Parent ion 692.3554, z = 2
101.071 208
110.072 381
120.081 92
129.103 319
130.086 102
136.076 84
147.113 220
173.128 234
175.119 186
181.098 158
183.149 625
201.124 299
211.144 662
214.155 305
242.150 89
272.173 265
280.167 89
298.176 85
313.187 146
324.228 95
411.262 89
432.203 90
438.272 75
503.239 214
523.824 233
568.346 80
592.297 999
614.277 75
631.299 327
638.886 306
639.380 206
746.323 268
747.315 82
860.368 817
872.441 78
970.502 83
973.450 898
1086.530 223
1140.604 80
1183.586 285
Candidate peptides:
* ISPLLNDQAC(cam)PR (prob. 0.99)
Formula: C58H98N18O19S
Precursor error: -1.0 ppm
From protein: FERM, ARHGEF and pleckstrin domain-containing protein 1 (FARP1, Q9Y4F1)
Organism: Homo sapiens
Measured neutral mass: 1382.696 Da
Interpreted peaks:
- y10 2+, 592.30
- y8, 973.45
- y7, 860.37
- internal PL, 211.14
- internal PL-CO, 183.15
- y5, 631.30
- b2, 201.12
- y10, 1183.59
- y6, 746.32
- y2, 272.17
- a2, 173.13
- y9, 1086.53
- y4, 503.24
- imm Q, 101.07
- y1, 175.12
- internal PLL, 324.23
- y3, 432.20
- b3-H2O, 280.17
- b4, 411.26
- b3, 298.18
- internal PLLN, 438.27
- y5-NH3, 614.28

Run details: The sample originates from Homo sapiens. Experimental condition: run type: fraction series; strain: Hep3B; material: cells; health: hepatocellular carcinoma; method: Q Exactive, data-dependent LC-MS/MS; fraction: fraction 7. Frag. method: HCD.